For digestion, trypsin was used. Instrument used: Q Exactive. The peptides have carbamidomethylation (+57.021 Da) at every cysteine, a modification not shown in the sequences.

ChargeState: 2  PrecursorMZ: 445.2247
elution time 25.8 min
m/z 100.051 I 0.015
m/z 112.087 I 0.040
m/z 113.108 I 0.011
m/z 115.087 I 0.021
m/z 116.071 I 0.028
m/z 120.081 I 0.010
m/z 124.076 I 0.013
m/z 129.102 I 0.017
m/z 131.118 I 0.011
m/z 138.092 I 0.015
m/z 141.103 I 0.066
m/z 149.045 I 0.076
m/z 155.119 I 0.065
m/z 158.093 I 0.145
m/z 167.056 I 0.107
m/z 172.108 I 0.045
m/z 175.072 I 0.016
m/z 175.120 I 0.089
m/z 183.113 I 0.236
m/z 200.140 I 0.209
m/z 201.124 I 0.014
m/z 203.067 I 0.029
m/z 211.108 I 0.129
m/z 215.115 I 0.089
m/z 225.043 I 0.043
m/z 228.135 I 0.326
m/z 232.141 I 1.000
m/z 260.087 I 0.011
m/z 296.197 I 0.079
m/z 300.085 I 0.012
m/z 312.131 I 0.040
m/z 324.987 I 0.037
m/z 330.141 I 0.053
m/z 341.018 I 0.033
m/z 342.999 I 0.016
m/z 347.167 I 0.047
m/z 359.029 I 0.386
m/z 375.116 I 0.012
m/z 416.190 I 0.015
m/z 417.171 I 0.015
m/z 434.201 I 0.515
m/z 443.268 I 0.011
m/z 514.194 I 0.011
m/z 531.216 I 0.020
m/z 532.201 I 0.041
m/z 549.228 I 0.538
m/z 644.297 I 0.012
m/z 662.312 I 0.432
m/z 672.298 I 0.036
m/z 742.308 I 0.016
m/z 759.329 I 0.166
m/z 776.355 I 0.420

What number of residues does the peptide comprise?
Residues: 8.

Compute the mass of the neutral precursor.
It is 888.435 Da, since (m/z − 1.00728) × 2 gives that value.

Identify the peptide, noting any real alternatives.
INIDSDGR
Conf.: almost certain

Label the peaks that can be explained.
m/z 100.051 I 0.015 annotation ?
m/z 112.087 I 0.040 annotation R-17 immonium
m/z 113.108 I 0.011 annotation ?
m/z 115.087 I 0.021 annotation ?
m/z 116.071 I 0.028 annotation ?
m/z 120.081 I 0.010 annotation ?
m/z 124.076 I 0.013 annotation ?
m/z 129.102 I 0.017 annotation ?
m/z 131.118 I 0.011 annotation ?
m/z 138.092 I 0.015 annotation ?
m/z 141.103 I 0.066 annotation ?
m/z 149.045 I 0.076 annotation ?
m/z 155.119 I 0.065 annotation ?
m/z 158.093 I 0.145 annotation y1-17
m/z 167.056 I 0.107 annotation ?
m/z 172.108 I 0.045 annotation ?
m/z 175.072 I 0.016 annotation internal-DS-28
m/z 175.120 I 0.089 annotation y1
m/z 183.113 I 0.236 annotation ?
m/z 200.140 I 0.209 annotation a2
m/z 201.124 I 0.014 annotation ?
m/z 203.067 I 0.029 annotation internal-DS
m/z 211.108 I 0.129 annotation b2-17
m/z 215.115 I 0.089 annotation y2-17
m/z 225.043 I 0.043 annotation ?
m/z 228.135 I 0.326 annotation b2
m/z 232.141 I 1.000 annotation y2
m/z 260.087 I 0.011 annotation internal-SDG
m/z 296.197 I 0.079 annotation ?
m/z 300.085 I 0.012 annotation ?
m/z 312.131 I 0.040 annotation ?
m/z 324.987 I 0.037 annotation ?
m/z 330.141 I 0.053 annotation y3-17
m/z 341.018 I 0.033 annotation ?
m/z 342.999 I 0.016 annotation ?
m/z 347.167 I 0.047 annotation y3
m/z 359.029 I 0.386 annotation ?
m/z 375.116 I 0.012 annotation internal-DSDG
m/z 416.190 I 0.015 annotation y4-18
m/z 417.171 I 0.015 annotation y4-17
m/z 434.201 I 0.515 annotation y4
m/z 443.268 I 0.011 annotation ?
m/z 514.194 I 0.011 annotation ?
m/z 531.216 I 0.020 annotation y5-18
m/z 532.201 I 0.041 annotation y5-17
m/z 549.228 I 0.538 annotation y5
m/z 644.297 I 0.012 annotation y6-18
m/z 662.312 I 0.432 annotation y6
m/z 672.298 I 0.036 annotation ?
m/z 742.308 I 0.016 annotation ?
m/z 759.329 I 0.166 annotation y7-17
m/z 776.355 I 0.420 annotation y7

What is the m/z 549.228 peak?
m/z 549.228 represents y5, namely the last 5 residues (DSDGR), charge 1+.

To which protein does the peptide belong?
Class II fructose-1,6-bisphosphate aldolase (fba, A0A0B7GVL6, Treponema phagedenis), residues 276 to 283; it is shared, with other genes numbering 1.

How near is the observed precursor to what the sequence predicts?
+5.3 ppm, based on a calculated m/z of 445.2223.